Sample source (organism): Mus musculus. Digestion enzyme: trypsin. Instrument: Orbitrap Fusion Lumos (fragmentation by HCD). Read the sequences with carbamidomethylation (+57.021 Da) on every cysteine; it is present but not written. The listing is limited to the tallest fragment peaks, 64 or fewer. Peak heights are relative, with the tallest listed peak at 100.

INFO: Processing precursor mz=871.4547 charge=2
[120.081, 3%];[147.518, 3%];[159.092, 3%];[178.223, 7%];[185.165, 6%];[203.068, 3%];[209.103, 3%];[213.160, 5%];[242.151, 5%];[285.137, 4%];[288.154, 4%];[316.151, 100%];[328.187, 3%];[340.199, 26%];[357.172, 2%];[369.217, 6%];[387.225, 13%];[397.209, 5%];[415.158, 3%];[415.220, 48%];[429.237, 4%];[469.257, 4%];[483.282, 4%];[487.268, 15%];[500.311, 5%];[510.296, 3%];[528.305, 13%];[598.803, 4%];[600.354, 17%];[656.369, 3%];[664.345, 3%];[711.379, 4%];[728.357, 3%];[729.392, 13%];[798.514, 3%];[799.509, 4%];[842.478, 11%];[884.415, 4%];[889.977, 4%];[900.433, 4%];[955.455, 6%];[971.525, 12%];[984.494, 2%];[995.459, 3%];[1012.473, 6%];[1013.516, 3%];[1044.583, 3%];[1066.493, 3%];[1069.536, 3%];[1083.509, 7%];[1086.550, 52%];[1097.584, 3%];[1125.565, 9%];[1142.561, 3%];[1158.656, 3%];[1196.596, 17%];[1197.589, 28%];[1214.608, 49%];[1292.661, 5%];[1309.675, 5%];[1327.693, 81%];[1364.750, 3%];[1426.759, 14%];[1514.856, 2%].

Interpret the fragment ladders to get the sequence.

The precursor sits at m/z 871.4547 with charge 2+, so the neutral mass is 1740.895 Da.

The y-ion series, read from the C-terminus, with a start of 19.018 (water plus a proton):
y(n) 340.199: +321.181 = residues left unassigned
y(n) 487.268: +147.069 = F
y(n) 600.354: +113.086 = L/I
y(n) 729.392: +129.038 = E
y(n) 842.478: +113.086 = L/I
y(n) 971.525: +129.047 = E
y(n) 1086.550: +115.025 = D
y(n) 1214.608: +128.058 = Q
y(n) 1327.693: +113.085 = L/I
y(n) 1426.759: +99.066 = V
Mass difference, last y ion to MH+: 315.14 = residues left unassigned

b fragments, read from the N-terminus, starting with one proton (1.007):
b2 203.068: +202.061 = possibly A + M, or D + S (order not shown)
b3 316.151: +113.083 = L/I
b4 415.220: +99.069 = V
b5 528.305: +113.085 = L/I
b6 656.369: +128.064 = Q
b8 900.433: +244.064 = possibly D + E (order not shown)
b9 1013.516: +113.083 = L/I
b10 1142.561: +129.045 = E

Result: <202.061>LVLQDELELF<321.181>, incomplete where a mass is shown. Leu and Ile weigh the same, so both are written L.

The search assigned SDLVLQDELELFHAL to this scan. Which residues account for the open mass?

The gap of 202.061 is SD, calculated 202.059.
The gap of 321.181 is HAL, calculated 321.180.
The peptide's calculated mass is 1740.893 Da.

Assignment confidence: secure, 99%
Peak identities: [(340.199, "y3"), (487.268, "y4"), (600.354, "y5"), (729.392, "y6"), (842.478, "y7"), (971.525, "y8"), (1086.550, "y9"), (1214.608, "y10"), (1327.693, "y11"), (664.345, "y11^2"), (1426.759, "y12"), (203.068, "b2"), (316.151, "b3"), (415.220, "b4"), (528.305, "b5"), (656.369, "b6"), (900.433, "b8"), (1013.516, "b9"), (1142.561, "b10"), (469.257, "y4-H2O"), (711.379, "y6-H2O"), (1196.596, "y10-H2O"), (1197.589, "y10-NH3"), (598.803, "y10-H2O^2"), (1309.675, "y11-H2O"), (397.209, "b4-H2O"), (510.296, "b5-H2O"), (288.154, "a3"), (387.225, "a4"), (500.311, "a5"), (185.165, "internal LV-CO"), (209.103, "internal HA"), (213.160, "internal LV"), (242.151, "internal LQ"), (285.137, "internal FH"), (328.187, "internal DLV"), (120.081, "immonium F")]